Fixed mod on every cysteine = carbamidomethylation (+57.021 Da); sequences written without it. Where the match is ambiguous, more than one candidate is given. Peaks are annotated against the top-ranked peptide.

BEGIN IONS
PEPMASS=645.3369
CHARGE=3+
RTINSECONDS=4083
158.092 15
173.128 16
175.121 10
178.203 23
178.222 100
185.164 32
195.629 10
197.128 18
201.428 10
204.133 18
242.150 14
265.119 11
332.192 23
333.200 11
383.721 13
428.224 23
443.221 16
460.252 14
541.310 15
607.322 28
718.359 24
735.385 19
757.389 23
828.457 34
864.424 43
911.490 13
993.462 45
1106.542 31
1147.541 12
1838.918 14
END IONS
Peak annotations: y2 +GK = 204.133 | y3 +Q = 332.192 | y4 +Q = 460.252 | y5 +F = 607.322 | y6 +Q = 735.385 | y7 +E = 864.424 | y8 +E = 993.462 | y9 +L = 1106.542 | b3 +NAK[GG] = 428.224 | b4 +I = 541.310 | b7 +SSL = 828.457 | y4-NH3 = 443.221 | y6-NH3 = 718.359 | a2 = 158.092
Likeliest peptide: NAK[GG]ISSLLEEQFQQGK
Est. probability: 99%
Mods: a diglycine remnant of ubiquitin on K3; Chemical formula: C83H136N24O29; Theoretical neutral mass: 1932.9905 Da; Bond coverage: 10 of 15; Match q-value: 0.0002; Measured neutral mass: 1932.989 Da; Residues the ladder does not order: N1-K3, S5-L7, G15-K16

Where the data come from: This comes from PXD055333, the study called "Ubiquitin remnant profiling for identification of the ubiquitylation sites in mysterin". Sample source (organism): Homo sapiens. Experimental condition: strain: HEK293T; material: cells; genotype: mysterin RING finger and RZ finger mutant (H4014N/H4509A) overexpression; extract: K-ε-GG ubiquitin remnant peptide enrichment. Protease used: trypsin. How were the spectra acquired? On Orbitrap Fusion Lumos, using HCD.